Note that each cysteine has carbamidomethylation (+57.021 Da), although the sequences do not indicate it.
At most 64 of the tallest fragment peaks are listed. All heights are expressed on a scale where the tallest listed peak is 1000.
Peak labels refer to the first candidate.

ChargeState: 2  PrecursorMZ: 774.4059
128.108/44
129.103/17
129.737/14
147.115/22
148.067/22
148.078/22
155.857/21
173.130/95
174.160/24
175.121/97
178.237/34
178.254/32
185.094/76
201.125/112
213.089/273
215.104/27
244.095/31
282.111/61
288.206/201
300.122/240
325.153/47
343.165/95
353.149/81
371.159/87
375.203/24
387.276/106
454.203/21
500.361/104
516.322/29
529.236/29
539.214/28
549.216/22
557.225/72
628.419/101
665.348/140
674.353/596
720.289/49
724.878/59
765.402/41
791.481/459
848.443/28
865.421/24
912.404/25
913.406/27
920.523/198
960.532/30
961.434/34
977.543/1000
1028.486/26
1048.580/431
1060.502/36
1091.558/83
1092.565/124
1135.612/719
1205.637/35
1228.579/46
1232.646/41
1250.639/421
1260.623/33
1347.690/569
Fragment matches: 175.121 y1; 288.206 y2; 387.276 y3; 500.361 y4; 628.419 y5; 791.481 y6; 920.523 y7; 977.543 y8; 1048.580 y9; 1135.612 y10; 1250.639 y11; 1347.690 y12; 674.353 y12²⁺; 724.878 y13²⁺; 201.125 b2; 1260.623 b12; 960.532 y8-NH3; 1232.646 y11-H2O; 665.348 y12-H2O²⁺; 173.130 a2; 765.402 p-H2O²⁺; 185.094 int(PD-CO); 213.089 int(PD); 282.111 int(PDS-H2O); 300.122 int(PDS); 371.159 int(PDSA); 557.225 int(PDSAGE)
Call: VTPDSAGEYQIVIR - secure, 99%
Mods: none
Share of listed intensity explained: 84%
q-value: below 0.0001
Protein: Kettin homolog (ketn-1, V6CLP5)
Protein positions: 4934-4947
Protein's organism: Caenorhabditis elegans
Observed mass: 1546.797 Da

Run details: Organism of origin: Caenorhabditis elegans. Digestion of the proteins employed trypsin. MS instrument: Orbitrap Fusion Lumos | fragmentation: HCD.